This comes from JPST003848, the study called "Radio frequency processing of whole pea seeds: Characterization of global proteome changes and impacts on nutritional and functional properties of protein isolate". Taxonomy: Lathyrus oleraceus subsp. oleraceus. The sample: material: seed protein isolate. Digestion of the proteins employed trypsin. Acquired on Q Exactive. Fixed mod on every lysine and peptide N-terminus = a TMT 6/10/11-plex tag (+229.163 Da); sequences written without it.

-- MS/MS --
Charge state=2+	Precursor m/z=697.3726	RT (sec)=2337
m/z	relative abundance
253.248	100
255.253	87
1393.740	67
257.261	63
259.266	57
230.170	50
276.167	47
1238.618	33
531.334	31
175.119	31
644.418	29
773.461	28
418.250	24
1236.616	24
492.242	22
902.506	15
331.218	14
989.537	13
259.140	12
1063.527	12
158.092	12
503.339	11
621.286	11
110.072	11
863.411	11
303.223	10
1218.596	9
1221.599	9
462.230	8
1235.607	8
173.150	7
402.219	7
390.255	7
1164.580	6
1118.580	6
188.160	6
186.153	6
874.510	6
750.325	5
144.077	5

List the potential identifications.
TSILEESETR
Reliability: 0.99

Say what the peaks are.
| m/z | ion |
|---|---|
| 175.119 | y1 |
| 276.167 | y2 |
| 492.242 | y4 |
| 621.286 | y5 |
| 750.325 | y6 |
| 863.411 | y7 |
| 1063.527 | y9 |
| 331.218 | b1 |
| 418.250 | b2 |
| 531.334 | b3 |
| 644.418 | b4 |
| 773.461 | b5 |
| 902.506 | b6 |
| 989.537 | b7 |
| 1118.580 | b8 |
| 158.092 | y1-NH3 |
| 259.140 | y2-NH3 |
| 303.223 | a1 |
| 390.255 | a2 |
| 503.339 | a3 |
| 874.510 | a6 |
| 1393.740 | precursor |
| 230.170 | whole tag |